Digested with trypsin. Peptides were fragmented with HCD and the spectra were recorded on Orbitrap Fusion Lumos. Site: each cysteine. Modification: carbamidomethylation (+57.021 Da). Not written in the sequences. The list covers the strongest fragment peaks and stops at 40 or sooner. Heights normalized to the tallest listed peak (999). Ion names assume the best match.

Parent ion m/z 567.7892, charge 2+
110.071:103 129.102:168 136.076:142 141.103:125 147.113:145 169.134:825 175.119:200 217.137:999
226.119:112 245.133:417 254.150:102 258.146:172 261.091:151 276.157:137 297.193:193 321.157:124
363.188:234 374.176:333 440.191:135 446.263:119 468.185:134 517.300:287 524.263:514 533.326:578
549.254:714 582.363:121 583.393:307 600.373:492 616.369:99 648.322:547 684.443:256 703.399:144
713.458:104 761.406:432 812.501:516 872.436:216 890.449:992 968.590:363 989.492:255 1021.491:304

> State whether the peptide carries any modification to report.
No.

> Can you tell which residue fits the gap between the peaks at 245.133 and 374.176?
Gap 129.043: glutamate (E), residue mass 129.043.

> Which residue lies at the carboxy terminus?
K, that is, lysine.

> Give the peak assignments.
y1 +K at 147.113, y2 +E at 276.157, y3 +S at 363.188, y5 +GE at 549.254, y6 +V at 648.322, y7 +L at 761.406, y8 +E at 890.449, y9 +M at 1021.491, b2 +LM at 245.133, b3 +E at 374.176, y1-H2O at 129.102, y2-H2O at 258.146, y8-H2O at 872.436, a2 at 217.137, int(ME) at 261.091

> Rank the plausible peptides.
LMELVGESEK
Chance of being right: 99%
Probable co-eluting peptide: KGVTTIIGGGDSVAAVEK/3 at m/z 567.98, with y4 at 446.263, y5 at 517.300, b6 at 600.373, y6 at 616.369, y7 at 703.399, b7 at 713.458, y11 at 989.492